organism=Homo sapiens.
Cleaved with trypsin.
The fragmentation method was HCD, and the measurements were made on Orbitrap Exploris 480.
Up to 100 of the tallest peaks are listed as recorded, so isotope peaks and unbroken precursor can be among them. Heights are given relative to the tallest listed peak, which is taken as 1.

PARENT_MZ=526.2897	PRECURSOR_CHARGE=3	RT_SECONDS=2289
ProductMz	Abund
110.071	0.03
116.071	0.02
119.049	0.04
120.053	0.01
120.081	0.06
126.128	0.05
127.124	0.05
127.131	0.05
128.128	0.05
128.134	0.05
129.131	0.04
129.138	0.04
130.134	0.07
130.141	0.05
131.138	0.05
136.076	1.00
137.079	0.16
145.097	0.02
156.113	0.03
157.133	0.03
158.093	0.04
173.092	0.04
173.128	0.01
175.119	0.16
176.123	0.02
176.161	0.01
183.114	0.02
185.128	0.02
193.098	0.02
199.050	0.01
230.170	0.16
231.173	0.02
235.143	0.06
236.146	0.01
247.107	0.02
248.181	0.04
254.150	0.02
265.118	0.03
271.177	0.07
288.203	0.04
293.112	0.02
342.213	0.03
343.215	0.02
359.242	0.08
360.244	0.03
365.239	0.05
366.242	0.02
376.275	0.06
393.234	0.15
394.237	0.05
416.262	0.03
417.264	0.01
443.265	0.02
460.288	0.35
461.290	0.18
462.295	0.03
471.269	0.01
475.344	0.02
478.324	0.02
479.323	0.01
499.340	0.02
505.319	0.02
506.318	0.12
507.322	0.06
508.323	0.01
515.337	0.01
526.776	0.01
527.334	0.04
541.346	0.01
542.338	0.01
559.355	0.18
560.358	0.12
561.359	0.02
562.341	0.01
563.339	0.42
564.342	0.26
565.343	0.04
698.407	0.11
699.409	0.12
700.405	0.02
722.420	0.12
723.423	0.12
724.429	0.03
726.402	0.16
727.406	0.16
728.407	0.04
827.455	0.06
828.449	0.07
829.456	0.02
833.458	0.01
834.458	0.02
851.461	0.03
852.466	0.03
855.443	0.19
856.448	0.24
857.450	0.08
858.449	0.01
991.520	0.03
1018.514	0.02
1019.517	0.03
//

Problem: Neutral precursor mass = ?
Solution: Evaluating 3 × (m/z − 1.00728) gives 1575.847 Da.

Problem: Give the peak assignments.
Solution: y1 +R 175.119; y2 +I 288.203; y3 +A 359.242; y4 +T 460.288; y5 +V 559.355; y6 +Y 722.420; y7 +E 851.461; b1 +(tmt)-Y 393.234; b2 +L 506.318; b3 +G 563.339; b4 +Y 726.402; b5 +E 855.443; b6 +Y 1018.514; y1-NH3 158.093; y2-NH3 271.177; y3-NH3 342.213; y4-NH3 443.265; y5-H2O 541.346; y7-H2O 833.458; a1 365.239; a2 478.324; a4 698.407; a5 827.455; int. TA-CO 145.097; int. AI-CO 157.133; int. TA 173.092; int. AI 185.128; int. YE-CO 265.118; int. YE 293.112; immonium Y 136.076; whole tag 230.170; reporter 126.128; reporter 127.124; reporter 127.131; reporter 128.128; reporter 128.134; reporter 129.131; reporter 129.138; reporter 130.134; reporter 130.141; reporter 131.138; immonium Y M+1 137.079; y1 M+1 176.123; whole tag M+1 231.173; y3 M+1 360.244; a1 M+1 366.242; b1 M+1 394.237; y4 M+1 461.290; y4 M+2 462.295; b2 M+1 507.322; b2 M+2 508.323; y5 M+1 560.358; y5 M+2 561.359; b3 M+1 564.342; b3 M+2 565.343; b4 M+1 727.406; b4 M+2 728.407

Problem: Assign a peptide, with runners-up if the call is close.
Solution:
1. (tmt)-YLGYEYVTAIR	99%